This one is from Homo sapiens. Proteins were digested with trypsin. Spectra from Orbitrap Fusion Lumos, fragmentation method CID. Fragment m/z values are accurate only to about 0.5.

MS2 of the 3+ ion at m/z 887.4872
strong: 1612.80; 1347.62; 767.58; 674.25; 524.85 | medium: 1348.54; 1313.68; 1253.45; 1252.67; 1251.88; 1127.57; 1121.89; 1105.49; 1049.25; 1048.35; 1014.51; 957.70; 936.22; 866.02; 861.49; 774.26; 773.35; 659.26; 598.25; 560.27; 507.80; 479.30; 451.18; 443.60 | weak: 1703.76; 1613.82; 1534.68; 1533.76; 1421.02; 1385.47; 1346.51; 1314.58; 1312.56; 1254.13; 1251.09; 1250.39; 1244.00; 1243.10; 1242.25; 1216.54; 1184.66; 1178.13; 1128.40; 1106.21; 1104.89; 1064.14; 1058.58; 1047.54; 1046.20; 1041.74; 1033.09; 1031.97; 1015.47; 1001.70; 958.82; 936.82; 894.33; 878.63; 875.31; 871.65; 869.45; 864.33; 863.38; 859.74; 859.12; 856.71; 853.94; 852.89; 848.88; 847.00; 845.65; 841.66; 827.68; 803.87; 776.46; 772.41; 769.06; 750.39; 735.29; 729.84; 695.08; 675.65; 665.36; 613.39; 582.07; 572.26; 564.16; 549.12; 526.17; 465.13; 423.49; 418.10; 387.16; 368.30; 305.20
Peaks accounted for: {"y1 +K(+304.21)": 451.18, "y2 +F": 598.25, "y3 +H": 735.29, "y3++": 368.30, "y4 +E": 864.33, "y6 +PS": 1048.35, "y6++": 524.85, "y8 +SD": 1250.39, "y9 +P": 1347.62, "y9++": 674.25, "y11 +GE": 1533.76, "y11++": 767.58, "y13 +GI": 1703.76, "y19++": 1121.89, "b1 +(+304.21)-I": 418.10, "b3 +AA": 560.27, "b4 +V": 659.26, "b5 +N": 773.35, "b5++": 387.16, "b7++ +LA": 479.30, "b8 +G": 1014.51, "b8++": 507.80, "b9 +I": 1127.57, "b10 +G": 1184.66, "b11 +E": 1313.68, "b14 +PSD": 1612.80, "b18++": 1031.97, "b19++ +F": 1105.49, "b6-NH3": 869.45, "b8 13C": 1015.47, "y6 13C": 1049.25, "b9 13C": 1128.40, "b11 13C": 1314.58, "y9 13C": 1348.54, "y11 13C": 1534.68, "b14 13C": 1613.82}
Peptide: (+304.21)-IAAVNLAGIGEPSDPSEHFK(+304.21)
Chance of being right: 0.99
Alternative assignments: none
Modifications: a TMTpro tag on the N-terminus and a TMTpro tag on K20
Molecular formula: C107[13C]14H192N26[15N]4O36
Error: -2.6 ppm
Share of listed intensity explained: 60%
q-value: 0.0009
Source protein: Myomesin-2 (MYOM2, P54296)
Species: Homo sapiens
Neutral mass: 2659.440 Da
Stretches of unproven order: L6-A7, S13-D14, P15-S16